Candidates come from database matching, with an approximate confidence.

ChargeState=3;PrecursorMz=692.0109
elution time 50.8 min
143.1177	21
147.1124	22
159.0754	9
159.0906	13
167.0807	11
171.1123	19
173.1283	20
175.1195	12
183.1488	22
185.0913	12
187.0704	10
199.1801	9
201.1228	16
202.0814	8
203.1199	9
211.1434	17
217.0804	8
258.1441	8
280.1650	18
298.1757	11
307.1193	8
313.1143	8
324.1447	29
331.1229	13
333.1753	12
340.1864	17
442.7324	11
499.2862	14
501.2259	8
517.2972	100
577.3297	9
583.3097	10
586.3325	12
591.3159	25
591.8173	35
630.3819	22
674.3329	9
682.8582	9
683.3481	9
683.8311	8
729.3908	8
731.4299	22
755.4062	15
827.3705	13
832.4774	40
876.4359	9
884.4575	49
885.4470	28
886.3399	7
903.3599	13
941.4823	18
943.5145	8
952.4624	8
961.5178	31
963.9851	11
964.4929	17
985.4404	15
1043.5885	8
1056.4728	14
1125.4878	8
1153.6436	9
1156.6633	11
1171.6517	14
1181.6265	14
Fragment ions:
147.1124  y1 +K
517.2972  y5
630.3819  y6 +I
731.4299  y7 +T
832.4774  y8 +T
961.5178  y9 +E
1171.6517  y11 +PL
586.3325  y11^2
952.4624  y18^2
171.1123  b2 +AV
501.2259  b5 +NSE
903.3599  b9
201.1228  y2-17
499.2862  y5-18
943.5145  y9-18
1153.6436  y11-18
577.3297  y11-18^2
886.3399  b9-17
143.1177  a2
340.1864  internal EPL
Proposed sequence: AVNSEGESEPLETTIPTTAK
Conf.: fairly confident
Alternatives: none found
Chemical formula: C87H144N22O36
Monoisotopic mass: 2073.0114 Da
Error: -0.2 ppm
Intensity explained: 40%
Residues the ladder does not order: A1-V2, N3-E5, G6-E9, P10-L11, P16-A19
Likely co-fragmented peptide: DSQLWHDSVGIK, charge 2, m/z 692.85; its peaks: b3 331.1229, y7 755.4062, y8 941.4823, b10 1125.4878

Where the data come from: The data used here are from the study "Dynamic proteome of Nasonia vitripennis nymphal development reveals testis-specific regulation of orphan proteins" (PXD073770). Organism of origin: Nasonia vitripennis. The protease here was trypsin. Spectrometer: Q Exactive HF.